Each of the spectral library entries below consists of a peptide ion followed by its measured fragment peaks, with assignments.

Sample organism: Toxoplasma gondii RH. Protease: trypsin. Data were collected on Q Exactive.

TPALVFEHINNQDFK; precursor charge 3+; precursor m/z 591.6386
m/z: 129.103 Int.: 100 y1-H2O
m/z: 130.087 Int.: 37 y1-NH3
m/z: 136.076 Int.: 26
m/z: 141.102 Int.: 35 internal PA-CO
m/z: 147.113 Int.: 44 y1
m/z: 153.102 Int.: 8
m/z: 157.134 Int.: 21 internal AL-CO
m/z: 169.098 Int.: 57 internal PA
m/z: 171.113 Int.: 43 a2
m/z: 175.120 Int.: 9
m/z: 178.053 Int.: 8
m/z: 185.129 Int.: 30 internal AL
m/z: 185.165 Int.: 21
m/z: 187.107 Int.: 9
m/z: 199.108 Int.: 40 b2
m/z: 211.082 Int.: 20
m/z: 216.098 Int.: 10
m/z: 252.134 Int.: 12 b3-H2O
m/z: 270.146 Int.: 34 b3
m/z: 282.182 Int.: 24 internal PAL
m/z: 284.197 Int.: 10 internal ALV
m/z: 294.181 Int.: 81 y2
m/z: 414.177 Int.: 9 internal FEH
m/z: 513.243 Int.: 10 internal VFEH
m/z: 626.330 Int.: 11
m/z: 722.322 Int.: 11
m/z: 765.358 Int.: 42 y6
m/z: 878.432 Int.: 27 y7
m/z: 879.447 Int.: 24
m/z: 1015.497 Int.: 22 y8
Estimated confidence: 0.99

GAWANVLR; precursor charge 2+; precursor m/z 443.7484
m/z: 70.065 Int.: 38
m/z: 72.081 Int.: 28 immonium V
m/z: 74.060 Int.: 5
m/z: 84.044 Int.: 8
m/z: 84.081 Int.: 15
m/z: 86.096 Int.: 62 immonium L/I
m/z: 87.055 Int.: 3 immonium N
m/z: 101.071 Int.: 18 a2
m/z: 102.055 Int.: 5
m/z: 103.123 Int.: 3
m/z: 110.071 Int.: 14
m/z: 112.087 Int.: 3 immonium R-NH3
m/z: 114.091 Int.: 4
m/z: 115.087 Int.: 2
m/z: 120.081 Int.: 10
m/z: 125.071 Int.: 2
m/z: 129.066 Int.: 6 b2
m/z: 129.102 Int.: 30
m/z: 130.065 Int.: 6
m/z: 130.087 Int.: 4
m/z: 132.081 Int.: 4
m/z: 136.076 Int.: 6
m/z: 143.118 Int.: 10
m/z: 147.113 Int.: 6
m/z: 155.118 Int.: 2
m/z: 158.094 Int.: 4 y1-NH3
m/z: 159.092 Int.: 61 immonium W
m/z: 159.113 Int.: 13
m/z: 170.060 Int.: 11
m/z: 171.113 Int.: 3
m/z: 174.160 Int.: 2
m/z: 175.119 Int.: 25 y1
m/z: 186.087 Int.: 3
m/z: 186.125 Int.: 2
m/z: 187.087 Int.: 10
m/z: 187.107 Int.: 3
m/z: 187.144 Int.: 100
m/z: 197.128 Int.: 5
m/z: 199.180 Int.: 4
m/z: 201.124 Int.: 5
m/z: 213.159 Int.: 4
m/z: 215.139 Int.: 35
m/z: 227.176 Int.: 2
m/z: 229.117 Int.: 3
m/z: 230.130 Int.: 4
m/z: 235.121 Int.: 3
m/z: 241.097 Int.: 3
m/z: 256.145 Int.: 4
m/z: 258.124 Int.: 3
m/z: 271.178 Int.: 4 y2-NH3
m/z: 284.139 Int.: 3
m/z: 288.204 Int.: 7 y2
m/z: 310.212 Int.: 2
m/z: 312.157 Int.: 4
m/z: 315.146 Int.: 2 b3
m/z: 342.203 Int.: 3
m/z: 350.202 Int.: 5
m/z: 371.206 Int.: 7 y6-NH3^2+
m/z: 387.201 Int.: 5
m/z: 387.269 Int.: 6 y3
m/z: 416.261 Int.: 8
m/z: 501.315 Int.: 15 y4
m/z: 572.352 Int.: 25 y5
m/z: 602.339 Int.: 5
Estimated confidence: 0.99